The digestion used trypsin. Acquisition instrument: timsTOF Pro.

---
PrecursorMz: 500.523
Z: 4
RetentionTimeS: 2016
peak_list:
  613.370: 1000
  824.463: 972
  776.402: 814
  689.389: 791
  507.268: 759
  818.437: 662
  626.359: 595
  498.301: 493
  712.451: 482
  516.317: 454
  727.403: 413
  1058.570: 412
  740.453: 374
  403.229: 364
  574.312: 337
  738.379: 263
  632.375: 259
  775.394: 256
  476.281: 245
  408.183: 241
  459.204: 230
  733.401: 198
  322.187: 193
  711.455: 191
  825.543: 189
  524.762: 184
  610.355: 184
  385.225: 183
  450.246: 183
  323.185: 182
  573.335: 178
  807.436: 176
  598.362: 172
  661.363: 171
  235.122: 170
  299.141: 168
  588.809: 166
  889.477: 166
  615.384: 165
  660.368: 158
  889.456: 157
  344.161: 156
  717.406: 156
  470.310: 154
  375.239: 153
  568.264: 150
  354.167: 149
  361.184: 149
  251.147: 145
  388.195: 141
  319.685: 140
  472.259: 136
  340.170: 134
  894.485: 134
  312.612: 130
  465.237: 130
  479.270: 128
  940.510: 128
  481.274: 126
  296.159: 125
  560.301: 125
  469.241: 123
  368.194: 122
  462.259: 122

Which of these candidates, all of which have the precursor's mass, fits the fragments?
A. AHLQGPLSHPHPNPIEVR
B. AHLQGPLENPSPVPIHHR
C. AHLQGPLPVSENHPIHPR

A
Ion matches (b and y): 10 for A, 4 for B and 4 for C.

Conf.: confident, 99%
Marked peaks:
403.229,y3
516.317,y4
613.370,y5
727.403,y6
824.463,y7
1058.570,y9
322.187,b3
450.246,b4
507.268,b5
717.406,b7
385.225,y3-H2O
498.301,y4-H2O
807.436,y7-NH3
472.259,y8-H2O 2+
738.379,y13-NH3 2+
479.270,a5